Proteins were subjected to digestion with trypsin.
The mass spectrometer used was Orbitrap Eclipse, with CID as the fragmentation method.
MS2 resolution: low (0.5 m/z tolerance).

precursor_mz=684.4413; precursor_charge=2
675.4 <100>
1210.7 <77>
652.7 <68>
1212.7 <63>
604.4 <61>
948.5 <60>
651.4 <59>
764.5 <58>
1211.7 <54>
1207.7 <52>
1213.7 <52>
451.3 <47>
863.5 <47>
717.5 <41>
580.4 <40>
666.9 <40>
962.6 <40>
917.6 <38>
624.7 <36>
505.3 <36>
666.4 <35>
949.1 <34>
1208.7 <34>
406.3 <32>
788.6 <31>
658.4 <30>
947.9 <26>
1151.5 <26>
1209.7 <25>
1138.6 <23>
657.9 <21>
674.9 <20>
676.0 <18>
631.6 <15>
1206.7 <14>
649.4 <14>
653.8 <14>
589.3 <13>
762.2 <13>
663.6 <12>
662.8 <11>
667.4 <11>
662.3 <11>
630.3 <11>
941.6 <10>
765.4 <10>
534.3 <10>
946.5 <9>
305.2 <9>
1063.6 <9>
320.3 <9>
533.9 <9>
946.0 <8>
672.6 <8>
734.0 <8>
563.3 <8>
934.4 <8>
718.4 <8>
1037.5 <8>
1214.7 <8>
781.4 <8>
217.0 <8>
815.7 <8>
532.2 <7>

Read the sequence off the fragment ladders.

Neutral precursor mass: 1366.868 Da, from m/z 684.4413 at charge 2+.

y ladder from the C-terminus, baseline water + proton = 19.018:
y1 451.3: +432.3 = K(+304.21)
y2 580.4: +129.1 = E
y3 651.4: +71.0 = A
y4 764.5: +113.1 = L/I
y5 863.5: +99.0 = V
y6 962.6: +99.1 = V
MH+ - last y ion: 405.3 = T with the terminal +304.21

The b series is read from the N-terminus and starts from a proton (1.007):
b1 406.3: +405.3 = T with the terminal +304.21
b2 505.3: +99.0 = V
b3 604.4: +99.1 = V
b4 717.5: +113.1 = L/I
b5 788.6: +71.1 = A
b6 917.6: +129.0 = E
End of the b ladder to MH+ - H2O: 432.3 = K(+304.21)

For the matched peptide, [TMTpro]-TVVLAEK[TMTpro], the calculated mass is 1366.868 Da. These steps cannot tell L from I.

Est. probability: 99%
Assigned peaks: 675.4 [precursor-H2O++], 604.4 [b(3)+], 651.4 [y(3)+], 764.5 [y(4)+], 451.3 [y(1)+], 863.5 [y(5)+], 717.5 [b(4)+], 580.4 [y(2)+], 962.6 [y(6)+], 917.6 [b(6)+], 505.3 [b(2)+], 406.3 [b(1)+], 788.6 [b(5)+], 765.4 [y(4)+ iso1], 563.3 [y(2)-NH3+], 718.4 [b(4)+ iso1]